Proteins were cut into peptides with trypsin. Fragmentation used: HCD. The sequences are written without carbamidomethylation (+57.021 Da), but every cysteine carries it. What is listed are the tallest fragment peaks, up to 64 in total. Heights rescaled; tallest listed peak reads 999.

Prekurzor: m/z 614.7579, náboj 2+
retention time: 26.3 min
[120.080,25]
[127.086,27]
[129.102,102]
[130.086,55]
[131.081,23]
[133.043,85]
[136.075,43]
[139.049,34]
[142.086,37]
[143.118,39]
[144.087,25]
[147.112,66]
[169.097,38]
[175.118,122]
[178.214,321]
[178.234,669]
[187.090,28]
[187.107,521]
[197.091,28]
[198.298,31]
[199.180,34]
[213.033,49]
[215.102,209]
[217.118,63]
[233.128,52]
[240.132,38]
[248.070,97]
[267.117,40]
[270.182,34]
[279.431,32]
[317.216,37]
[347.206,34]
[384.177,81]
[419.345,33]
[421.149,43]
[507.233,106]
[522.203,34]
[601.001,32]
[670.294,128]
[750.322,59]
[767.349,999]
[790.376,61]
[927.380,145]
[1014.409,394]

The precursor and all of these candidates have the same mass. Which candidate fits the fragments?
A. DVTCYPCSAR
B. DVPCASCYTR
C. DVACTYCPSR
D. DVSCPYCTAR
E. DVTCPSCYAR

D.

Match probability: 0.99
Peak labels: 133.043 imm C(cam) | 136.075 imm Y | 175.118 y(1) | 187.107 a(2) | 197.091 b(2)-H2O | 215.102 b(2) | 248.070 internal SC | 347.206 y(3) | 384.177 y(6)++ | 507.233 y(4) | 522.203 internal PYCT | 670.294 y(5) | 750.322 y(6)-NH3 | 767.349 y(6) | 927.380 y(7) | 1014.409 y(8)